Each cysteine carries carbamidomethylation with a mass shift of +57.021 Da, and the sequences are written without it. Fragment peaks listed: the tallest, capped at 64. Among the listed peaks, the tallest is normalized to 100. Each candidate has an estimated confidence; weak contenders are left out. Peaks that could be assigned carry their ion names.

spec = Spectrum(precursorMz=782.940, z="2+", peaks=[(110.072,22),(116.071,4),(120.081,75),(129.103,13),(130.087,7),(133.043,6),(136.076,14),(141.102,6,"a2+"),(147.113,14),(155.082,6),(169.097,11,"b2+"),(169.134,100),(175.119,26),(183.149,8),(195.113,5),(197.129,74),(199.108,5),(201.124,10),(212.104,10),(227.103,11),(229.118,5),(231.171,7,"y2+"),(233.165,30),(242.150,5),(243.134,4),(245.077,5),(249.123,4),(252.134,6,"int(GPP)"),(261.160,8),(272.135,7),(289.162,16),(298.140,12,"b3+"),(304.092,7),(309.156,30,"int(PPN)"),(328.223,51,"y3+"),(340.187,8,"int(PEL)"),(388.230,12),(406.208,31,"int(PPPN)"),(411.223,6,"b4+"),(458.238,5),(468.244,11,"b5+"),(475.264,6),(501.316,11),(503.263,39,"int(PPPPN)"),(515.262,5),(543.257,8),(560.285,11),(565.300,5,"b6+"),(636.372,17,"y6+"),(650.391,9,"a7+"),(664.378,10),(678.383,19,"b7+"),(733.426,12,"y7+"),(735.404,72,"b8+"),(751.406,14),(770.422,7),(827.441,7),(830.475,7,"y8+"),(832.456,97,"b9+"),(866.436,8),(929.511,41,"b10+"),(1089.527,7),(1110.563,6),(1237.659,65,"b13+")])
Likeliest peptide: APELGPIGPPPPNPVL [near certain, 99%]
PTMs: none | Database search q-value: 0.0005 | Precursor neutral mass: 1563.865 Da | Residues whose order the peaks leave open: A1-P2, P11-N13, V15-L16

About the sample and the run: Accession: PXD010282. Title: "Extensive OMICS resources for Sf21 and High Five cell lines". Organisms in this study: Spodoptera frugiperda and Trichoplusia ni. Sample conditions: strain: Sf21; material: cells; extract: tryptic peptides, high pH reversed-phase prefractionated; method: MaxQuant Andromeda peak list, HCD FTMS. Enzyme: trypsin. Fragment m/z values are singly charged equivalents where a charge could be assigned, and as recorded otherwise.